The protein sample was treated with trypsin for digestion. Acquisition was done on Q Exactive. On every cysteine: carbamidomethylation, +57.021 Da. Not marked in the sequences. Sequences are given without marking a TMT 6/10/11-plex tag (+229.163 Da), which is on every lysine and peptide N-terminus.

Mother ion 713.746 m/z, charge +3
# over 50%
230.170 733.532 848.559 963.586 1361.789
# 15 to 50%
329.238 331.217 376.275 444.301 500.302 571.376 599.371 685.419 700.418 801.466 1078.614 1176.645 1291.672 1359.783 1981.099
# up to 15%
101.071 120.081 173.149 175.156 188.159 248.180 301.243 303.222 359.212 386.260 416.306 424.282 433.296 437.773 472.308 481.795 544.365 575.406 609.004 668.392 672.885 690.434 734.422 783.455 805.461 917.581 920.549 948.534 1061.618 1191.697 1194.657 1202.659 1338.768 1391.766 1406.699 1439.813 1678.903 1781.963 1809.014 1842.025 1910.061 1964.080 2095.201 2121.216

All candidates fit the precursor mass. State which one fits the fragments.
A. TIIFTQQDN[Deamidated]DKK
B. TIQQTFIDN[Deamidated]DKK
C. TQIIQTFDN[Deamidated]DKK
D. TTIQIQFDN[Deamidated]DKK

TIQQTFIDN[Deamidated]DKK, choice B. Tally of matched b and y ions: 12 for A, 18 for B, 11 for C and 11 for D.

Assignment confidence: confident, 99%
Ion assignments: {"101.071": "imm Q", "120.081": "imm F", "230.170": "cleaved tag", "303.222": "a(1)", "331.217": "b(1)", "376.275": "y(1)", "416.306": "a(2)", "444.301": "b(2)", "544.365": "a(3)", "700.418": "b(4)", "733.532": "y(2)", "783.455": "b(5)-H2O", "801.466": "b(5)", "848.559": "y(3)", "948.534": "b(6)", "963.586": "y(4)", "1061.618": "b(7)", "1078.614": "y(5)", "1176.645": "b(8)", "1191.697": "y(6)", "1291.672": "b(9)", "1338.768": "y(7)", "1406.699": "b(10)", "1439.813": "y(8)", "1678.903": "y(10)-NH3", "1809.014": "y(11)"}